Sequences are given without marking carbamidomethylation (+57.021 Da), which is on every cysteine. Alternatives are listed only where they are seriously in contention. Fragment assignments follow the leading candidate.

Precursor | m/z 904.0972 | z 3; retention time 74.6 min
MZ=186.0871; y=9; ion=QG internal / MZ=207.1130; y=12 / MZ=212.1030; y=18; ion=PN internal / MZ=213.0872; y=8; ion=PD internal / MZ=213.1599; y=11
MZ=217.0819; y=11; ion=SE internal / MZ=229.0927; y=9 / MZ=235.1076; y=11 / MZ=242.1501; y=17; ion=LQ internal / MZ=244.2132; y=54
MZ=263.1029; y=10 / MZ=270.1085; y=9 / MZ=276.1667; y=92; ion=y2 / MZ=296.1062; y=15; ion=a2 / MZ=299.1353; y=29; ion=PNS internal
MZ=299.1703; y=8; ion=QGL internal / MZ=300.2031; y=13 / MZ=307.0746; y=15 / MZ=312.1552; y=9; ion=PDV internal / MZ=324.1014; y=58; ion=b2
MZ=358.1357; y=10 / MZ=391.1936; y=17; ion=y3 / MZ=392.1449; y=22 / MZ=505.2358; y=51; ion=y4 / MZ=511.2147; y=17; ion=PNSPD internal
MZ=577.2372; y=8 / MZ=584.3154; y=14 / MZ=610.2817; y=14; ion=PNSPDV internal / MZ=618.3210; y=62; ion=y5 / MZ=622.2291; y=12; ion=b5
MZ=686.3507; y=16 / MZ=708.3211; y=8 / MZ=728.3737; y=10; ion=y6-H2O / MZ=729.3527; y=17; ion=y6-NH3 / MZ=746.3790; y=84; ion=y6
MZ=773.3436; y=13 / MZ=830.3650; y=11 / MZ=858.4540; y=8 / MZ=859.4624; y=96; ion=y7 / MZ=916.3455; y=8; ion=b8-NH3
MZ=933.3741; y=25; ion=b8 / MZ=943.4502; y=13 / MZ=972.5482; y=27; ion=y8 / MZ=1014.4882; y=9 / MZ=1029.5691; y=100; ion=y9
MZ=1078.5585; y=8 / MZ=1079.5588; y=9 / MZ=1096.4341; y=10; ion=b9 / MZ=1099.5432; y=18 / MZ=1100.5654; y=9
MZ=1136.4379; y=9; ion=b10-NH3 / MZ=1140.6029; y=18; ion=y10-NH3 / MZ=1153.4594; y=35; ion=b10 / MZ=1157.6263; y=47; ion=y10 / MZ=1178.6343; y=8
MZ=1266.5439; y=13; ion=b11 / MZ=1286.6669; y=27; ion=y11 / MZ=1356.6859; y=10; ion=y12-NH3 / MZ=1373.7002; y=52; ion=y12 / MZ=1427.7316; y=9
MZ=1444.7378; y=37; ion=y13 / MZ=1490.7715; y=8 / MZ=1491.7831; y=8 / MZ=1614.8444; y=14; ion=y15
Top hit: YCPNSPDVYGIASEQGLLQLNDTR, confident, 99%
Molecular formula: C116H180N32O41S
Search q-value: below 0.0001
Species: Entamoeba histolytica
Measured neutral mass: 2709.270 Da
Residues the ladder does not order: Y1-C2, P3-S5, P6-V8, T23-R24

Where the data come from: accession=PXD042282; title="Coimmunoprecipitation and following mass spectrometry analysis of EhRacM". Derived from Entamoeba histolytica HM-1:IMSS. Experimental condition: strain: HM-1:IMSS; material: trophozoites; genotype: empty vector (pEhEx-HA mock); treatment: DSP crosslinking; medium: BIS medium; extract: anti-HA co-immunoprecipitation eluate. The digestion used trypsin. Run on Orbitrap Fusion Lumos.